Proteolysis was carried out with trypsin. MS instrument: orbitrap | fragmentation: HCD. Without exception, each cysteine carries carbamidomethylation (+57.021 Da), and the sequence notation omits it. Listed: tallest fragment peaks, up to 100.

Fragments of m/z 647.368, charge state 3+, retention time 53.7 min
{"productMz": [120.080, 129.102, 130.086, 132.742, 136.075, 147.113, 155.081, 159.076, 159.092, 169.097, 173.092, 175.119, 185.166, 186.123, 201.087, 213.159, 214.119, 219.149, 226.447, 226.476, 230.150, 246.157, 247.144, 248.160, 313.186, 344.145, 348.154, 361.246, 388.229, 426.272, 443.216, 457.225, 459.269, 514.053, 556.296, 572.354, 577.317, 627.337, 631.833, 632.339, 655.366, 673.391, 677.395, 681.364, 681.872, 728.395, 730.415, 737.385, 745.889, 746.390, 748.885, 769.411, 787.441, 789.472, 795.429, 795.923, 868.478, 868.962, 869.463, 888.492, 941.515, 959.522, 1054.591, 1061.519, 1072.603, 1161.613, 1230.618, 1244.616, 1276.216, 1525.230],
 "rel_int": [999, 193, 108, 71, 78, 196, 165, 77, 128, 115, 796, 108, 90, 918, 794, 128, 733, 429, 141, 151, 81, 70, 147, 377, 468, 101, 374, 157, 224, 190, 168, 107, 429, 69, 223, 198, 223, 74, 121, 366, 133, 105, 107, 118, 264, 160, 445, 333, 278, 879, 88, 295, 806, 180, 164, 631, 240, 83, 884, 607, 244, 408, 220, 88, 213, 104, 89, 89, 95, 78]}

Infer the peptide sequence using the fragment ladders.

Precursor neutral mass is 1939.082 Da (m/z 647.368, charge state 3+).

y fragments, read from the C-terminus, starting with one water and one proton (19.018):
y1 175.119: +156.101 = R
y2 246.157: +71.038 = A
y4 388.229: +142.072 = tentatively A + A
y5 459.269: +71.040 = A
y6 572.354: +113.085 = L/I
y7 673.391: +101.037 = T
y8 730.415: +57.024 = G
y9 787.441: +57.026 = G
y10 888.492: +101.051 = T
y11 959.522: +71.030 = A
y12 1072.603: +113.081 = L/I
Last y ion to whole peptide (MH+): 867.49 = a stretch that the mass alone does not identify

Starting from a proton (1.007), the b series reads from the N-terminus:
b2 214.119: +213.112 = tentatively G + R, or N + V, order unknown
b3 313.186: +99.067 = V
b4 426.272: +113.086 = L/I
b ion 769.411: +343.139 = a stretch that the mass alone does not identify
b ion 868.478: +99.067 = V

Reading, N- to C-terminus: (213.112 Da)VL(343.139 Da)VLATGGTLA(142.072 Da)AR (unresolved stretches are given as masses). L = Leu or Ile.

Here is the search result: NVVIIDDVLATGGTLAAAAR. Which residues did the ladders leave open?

NV accounts for the 213.112 gap (calc. 213.111).
IDD accounts for the 343.139 gap (calc. 343.138).
AA accounts for the 142.072 gap (calc. 142.074).
The peptide's calculated mass is 1939.074 Da.

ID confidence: 99%
Peak labels: {"175.119": "y1", "186.123": "a2", "214.119": "b2", "246.157": "y2", "313.186": "b3", "344.145": "IDD internal", "388.229": "y4", "426.272": "b4", "443.216": "IDDV internal", "459.269": "y5", "572.354": "y6", "673.391": "y7", "730.415": "y8", "769.411": "b7", "787.441": "y9", "868.478": "b8", "888.492": "y10", "941.515": "y11-H2O", "959.522": "y11", "1054.591": "y12-H2O", "1072.603": "y12"}